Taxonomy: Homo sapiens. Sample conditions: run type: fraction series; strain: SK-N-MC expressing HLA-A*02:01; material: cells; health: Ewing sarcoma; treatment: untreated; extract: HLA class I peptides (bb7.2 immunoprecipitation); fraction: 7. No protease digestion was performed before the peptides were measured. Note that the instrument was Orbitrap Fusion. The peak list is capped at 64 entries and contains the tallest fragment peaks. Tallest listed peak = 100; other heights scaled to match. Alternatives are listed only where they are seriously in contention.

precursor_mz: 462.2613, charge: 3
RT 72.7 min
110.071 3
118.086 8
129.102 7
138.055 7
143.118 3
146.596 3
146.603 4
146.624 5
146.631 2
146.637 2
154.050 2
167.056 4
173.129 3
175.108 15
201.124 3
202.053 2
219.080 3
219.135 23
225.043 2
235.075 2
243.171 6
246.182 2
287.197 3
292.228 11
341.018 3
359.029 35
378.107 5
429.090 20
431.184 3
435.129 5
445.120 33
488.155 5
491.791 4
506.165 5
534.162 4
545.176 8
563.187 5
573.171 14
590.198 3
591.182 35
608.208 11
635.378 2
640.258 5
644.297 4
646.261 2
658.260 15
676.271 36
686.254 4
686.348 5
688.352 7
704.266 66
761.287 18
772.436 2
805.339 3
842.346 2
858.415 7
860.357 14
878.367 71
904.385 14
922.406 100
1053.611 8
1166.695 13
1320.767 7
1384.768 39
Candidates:
#1 AM(ox)IAPLHFLEVK: high
Monoisotopic mass: 1383.7584 Da; Mass error: +2.6 ppm; Explained intensity: 11%; Cleavages seen: 6 of 11; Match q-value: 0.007; Protein's organism: Homo sapiens; Stretches of unproven order: A1-M2, P5-L6, F8-E10, V11-K12
Assigned peaks: 110.071 (immonium H), 129.102 (y1-H2O), 219.080 (b2), 246.182 (y2), 491.791 (y8²⁺), 635.378 (y5), 772.436 (y6), 1053.611 (y9), 1166.695 (y10), 1384.768 (p)